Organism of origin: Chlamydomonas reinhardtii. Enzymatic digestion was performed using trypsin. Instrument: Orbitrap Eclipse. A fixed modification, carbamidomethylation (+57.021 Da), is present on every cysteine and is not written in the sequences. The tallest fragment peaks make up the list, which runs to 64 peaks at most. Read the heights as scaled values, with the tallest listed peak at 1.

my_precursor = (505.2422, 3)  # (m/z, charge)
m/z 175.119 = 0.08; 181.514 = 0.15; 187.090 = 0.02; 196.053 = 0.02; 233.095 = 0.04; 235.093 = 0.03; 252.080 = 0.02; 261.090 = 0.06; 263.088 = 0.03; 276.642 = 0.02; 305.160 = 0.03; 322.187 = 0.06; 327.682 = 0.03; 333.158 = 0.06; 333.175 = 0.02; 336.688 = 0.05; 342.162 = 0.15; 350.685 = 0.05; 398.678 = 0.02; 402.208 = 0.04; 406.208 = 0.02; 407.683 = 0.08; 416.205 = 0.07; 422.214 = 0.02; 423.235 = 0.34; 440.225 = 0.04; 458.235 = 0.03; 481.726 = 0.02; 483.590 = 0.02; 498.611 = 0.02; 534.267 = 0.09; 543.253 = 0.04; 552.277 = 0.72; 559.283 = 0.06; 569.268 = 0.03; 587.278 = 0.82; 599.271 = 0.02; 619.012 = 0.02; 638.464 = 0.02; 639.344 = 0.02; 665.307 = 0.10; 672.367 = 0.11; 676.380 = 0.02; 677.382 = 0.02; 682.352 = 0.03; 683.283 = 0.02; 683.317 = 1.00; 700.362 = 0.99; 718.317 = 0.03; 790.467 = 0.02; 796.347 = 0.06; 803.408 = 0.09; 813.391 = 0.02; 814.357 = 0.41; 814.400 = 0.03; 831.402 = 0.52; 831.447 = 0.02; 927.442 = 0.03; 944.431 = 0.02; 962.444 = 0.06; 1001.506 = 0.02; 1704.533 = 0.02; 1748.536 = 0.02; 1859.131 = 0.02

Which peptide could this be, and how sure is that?
1) ERATEIMMETFR (very strong)

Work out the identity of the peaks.
175.119  y1
233.095  int(ME-CO)
235.093  int(MM-CO)
261.090  int(ME)
263.088  int(MM)
276.642  y4²⁺
305.160  y2-NH3
322.187  y2
333.158  y5-H2O²⁺
342.162  y5²⁺
350.685  b6²⁺
398.678  y6-H2O²⁺
406.208  y3-NH3
407.683  y6²⁺
416.205  b7²⁺
423.235  y3
440.225  b4-H2O
458.235  b4
481.726  b8²⁺
534.267  y4-H2O
552.277  y4
559.283  a5
569.268  b5-H2O
587.278  b5
665.307  y5-H2O
672.367  a6
682.352  b6-H2O
683.317  y5
700.362  b6
796.347  y6-H2O
803.408  a7
813.391  b7-H2O
814.357  y6
831.402  b7
927.442  y7
944.431  b8-H2O
962.444  b8